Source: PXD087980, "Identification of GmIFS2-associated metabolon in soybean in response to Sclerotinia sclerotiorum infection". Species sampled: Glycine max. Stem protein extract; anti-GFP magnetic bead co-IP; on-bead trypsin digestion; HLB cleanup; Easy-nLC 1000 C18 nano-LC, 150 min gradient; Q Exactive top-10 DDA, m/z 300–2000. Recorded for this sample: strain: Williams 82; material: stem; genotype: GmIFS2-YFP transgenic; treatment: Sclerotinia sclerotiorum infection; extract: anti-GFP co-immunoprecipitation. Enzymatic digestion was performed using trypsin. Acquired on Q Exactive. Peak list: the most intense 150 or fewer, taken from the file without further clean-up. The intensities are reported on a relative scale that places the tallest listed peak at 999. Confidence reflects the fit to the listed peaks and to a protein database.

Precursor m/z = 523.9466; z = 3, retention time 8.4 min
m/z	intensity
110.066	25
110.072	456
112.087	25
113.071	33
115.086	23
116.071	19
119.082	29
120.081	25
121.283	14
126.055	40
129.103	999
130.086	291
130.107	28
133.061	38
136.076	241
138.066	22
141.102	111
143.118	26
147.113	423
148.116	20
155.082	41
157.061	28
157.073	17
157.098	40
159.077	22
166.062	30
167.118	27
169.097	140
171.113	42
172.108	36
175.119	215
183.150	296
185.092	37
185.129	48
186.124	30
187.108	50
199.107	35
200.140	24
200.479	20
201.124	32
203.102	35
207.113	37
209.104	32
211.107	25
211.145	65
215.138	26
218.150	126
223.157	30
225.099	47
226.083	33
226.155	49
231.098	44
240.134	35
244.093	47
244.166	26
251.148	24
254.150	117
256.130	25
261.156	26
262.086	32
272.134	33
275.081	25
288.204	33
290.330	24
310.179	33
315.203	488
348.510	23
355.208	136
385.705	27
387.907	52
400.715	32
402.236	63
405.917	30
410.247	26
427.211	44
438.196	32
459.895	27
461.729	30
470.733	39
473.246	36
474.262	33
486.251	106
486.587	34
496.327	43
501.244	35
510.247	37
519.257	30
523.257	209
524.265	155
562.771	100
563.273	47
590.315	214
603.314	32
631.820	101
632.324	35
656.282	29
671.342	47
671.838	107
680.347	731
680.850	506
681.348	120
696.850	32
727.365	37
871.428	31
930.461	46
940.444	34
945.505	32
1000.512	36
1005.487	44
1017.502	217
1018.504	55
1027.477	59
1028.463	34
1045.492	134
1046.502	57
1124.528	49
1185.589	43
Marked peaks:
147.113,y1 +K
218.150,y2 +A
315.203,y3 +P
402.236,y4 +S
1005.487,y11
631.820,y13^2 +TR
680.347,y14^2 +P
486.251,y15^3 +P
211.145,b2 +LP
129.103,y1-H2O
130.086,y1-NH3
200.140,y2-H2O
201.124,y2-NH3
671.342,y14-H2O^2
671.838,y14-NH3^2
183.150,a2
256.130,internal PSA
355.208,internal PTR
112.087,R-NH3 immonium
130.107,y1-H2O 13C
148.116,y1 13C
486.587,y15^3 13C
632.324,y13^2 13C
680.850,y14^2 13C
681.348,y14^2 13C2
Ranking:
1. LPPTRPSASSSSSPAK 90%
PTMs: none
Elemental formula: C66H112N20O24
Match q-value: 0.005
Observed mass: 1568.818 Da
Order not fixed by the main ion series: T4-R5, P6-S12